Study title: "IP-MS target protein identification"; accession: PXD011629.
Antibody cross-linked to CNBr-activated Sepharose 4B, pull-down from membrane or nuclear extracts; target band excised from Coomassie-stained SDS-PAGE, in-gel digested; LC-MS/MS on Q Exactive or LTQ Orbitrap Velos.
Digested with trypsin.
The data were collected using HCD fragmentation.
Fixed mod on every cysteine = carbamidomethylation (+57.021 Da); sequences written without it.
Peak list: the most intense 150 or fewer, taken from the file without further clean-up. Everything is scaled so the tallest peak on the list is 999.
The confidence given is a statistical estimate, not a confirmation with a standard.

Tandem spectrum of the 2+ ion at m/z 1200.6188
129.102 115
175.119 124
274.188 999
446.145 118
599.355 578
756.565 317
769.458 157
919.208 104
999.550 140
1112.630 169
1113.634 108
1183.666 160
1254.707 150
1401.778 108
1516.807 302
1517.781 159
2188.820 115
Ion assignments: 175.119 y1; 274.188 y2; 599.355 y5; 769.458 y7; 999.550 y9; 1112.630 y10; 1113.634 y10 13C; 1183.666 y11; 1254.707 y12; 1401.778 y13; 1516.807 y14
Shortlist: {"GLNEDELLDFAALTEGLPLDVR": 0.90}
PTMs: none
Elemental formula: C106H170N26O37
Calculated mass: 2399.2220 Da
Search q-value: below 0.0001
Source protein: Molybdenum cofactor biosynthesis protein 1 (MOCS1, Q9NZB8)
Residues: 223-244
Organism: Homo sapiens
Observed mass: 2399.223 Da
Order not shown by the fragments: G1-L8, T14-E15, G16-L17, P18-D20